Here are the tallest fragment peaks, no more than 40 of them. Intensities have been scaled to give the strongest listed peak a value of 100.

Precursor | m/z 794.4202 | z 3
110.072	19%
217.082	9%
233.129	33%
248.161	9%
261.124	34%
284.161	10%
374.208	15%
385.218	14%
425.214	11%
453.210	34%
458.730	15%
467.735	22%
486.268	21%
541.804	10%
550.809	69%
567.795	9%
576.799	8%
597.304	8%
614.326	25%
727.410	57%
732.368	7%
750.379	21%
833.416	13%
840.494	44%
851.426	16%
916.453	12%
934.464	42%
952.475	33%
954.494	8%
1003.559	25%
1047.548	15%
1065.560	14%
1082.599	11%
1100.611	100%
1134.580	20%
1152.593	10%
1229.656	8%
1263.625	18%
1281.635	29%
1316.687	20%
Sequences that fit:
1) N(+0.98)SLHPTVTTISEPYIIQTHTK (99%)
PTMs: deamidation on N1; Calculated monoisotopic mass: 2380.2274 Da; Explained intensity: 95%; Backbone bonds with an ion: 14 of 20; Source protein: Leucine-rich repeat-containing protein 4 (LRRC4, Q9HBW1); Protein positions: 625-645; Taxon: Homo sapiens; Residues the ladder does not order: N1-H4, P5-V7, T20-K21
Fragment annotation: imm. H = 110.072, internal SE = 217.082, internal PY-CO = 233.129, y2 = 248.161, internal PY = 261.124, internal PYI = 374.208, y3 = 385.218, a4 = 425.214, b4 = 453.210, b9-H2O²⁺ = 467.735, y4 = 486.268, y9-H2O²⁺ = 541.804, y9²⁺ = 550.809, b11-H2O²⁺ = 567.795, b11²⁺ = 576.799, y5-NH3 = 597.304, y5 = 614.326, y6 = 727.410, b7-H2O = 732.368, b7 = 750.379, b8-H2O = 833.416, y7 = 840.494, b8 = 851.426, b9-H2O = 934.464, b9 = 952.475, y8 = 1003.559, b10-H2O = 1047.548, b10 = 1065.560, y9-H2O = 1082.599, y9 = 1100.611, b11-H2O = 1134.580, b11 = 1152.593, y10 = 1229.656, b12-H2O = 1263.625, b12 = 1281.635, y11 = 1316.687

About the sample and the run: Origin (species): Homo sapiens. Method used for fragmentation: HCD.